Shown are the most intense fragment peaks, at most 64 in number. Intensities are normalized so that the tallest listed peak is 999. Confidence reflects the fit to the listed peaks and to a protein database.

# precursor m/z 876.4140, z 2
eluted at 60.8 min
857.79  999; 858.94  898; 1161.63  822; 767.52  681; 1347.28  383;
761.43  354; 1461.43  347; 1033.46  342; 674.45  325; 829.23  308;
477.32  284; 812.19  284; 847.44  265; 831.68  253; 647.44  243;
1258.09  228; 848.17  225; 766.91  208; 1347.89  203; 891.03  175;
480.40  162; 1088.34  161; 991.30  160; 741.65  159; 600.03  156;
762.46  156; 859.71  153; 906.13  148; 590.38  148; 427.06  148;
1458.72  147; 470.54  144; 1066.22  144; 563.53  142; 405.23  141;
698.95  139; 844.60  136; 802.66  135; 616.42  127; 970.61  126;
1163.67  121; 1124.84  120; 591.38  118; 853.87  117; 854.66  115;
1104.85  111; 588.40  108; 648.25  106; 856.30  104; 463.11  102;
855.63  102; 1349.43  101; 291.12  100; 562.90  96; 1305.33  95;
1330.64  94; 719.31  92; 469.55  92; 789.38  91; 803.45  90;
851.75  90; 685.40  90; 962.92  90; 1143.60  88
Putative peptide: FAWWGAEE(me)NGLWGSK - moderate / FAWWGAE(me)ENGLWGSK - very weak
Observed mass: 1750.813 Da
Peaks accounted for, assuming the first:
291.12 y_3
405.23 b_3
477.32 y_4
590.38 y_5
647.44 y_6
674.45 y_12 2+
719.31 b_6
761.43 y_7
762.46 y_7 13C
767.52 y_13 2+
991.30 b_8
1033.46 y_9
1143.60 y_11-H2O
1161.63 y_11
1330.64 y_12-NH3
1347.28 y_12
1461.43 b_12

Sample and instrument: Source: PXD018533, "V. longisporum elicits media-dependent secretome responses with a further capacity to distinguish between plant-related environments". The sample was sourced from Verticillium longisporum. Experimental condition: strain: Vl43; material: culture supernatant (exoproteome); medium: simulated xylem medium; time: 4 days in test medium after 4 days pre-culture. enzyme=trypsin. Instrument = LTQ Orbitrap Velos; fragmentation = CID. Fragments were measured at unit resolution, so match them within 0.5 m/z.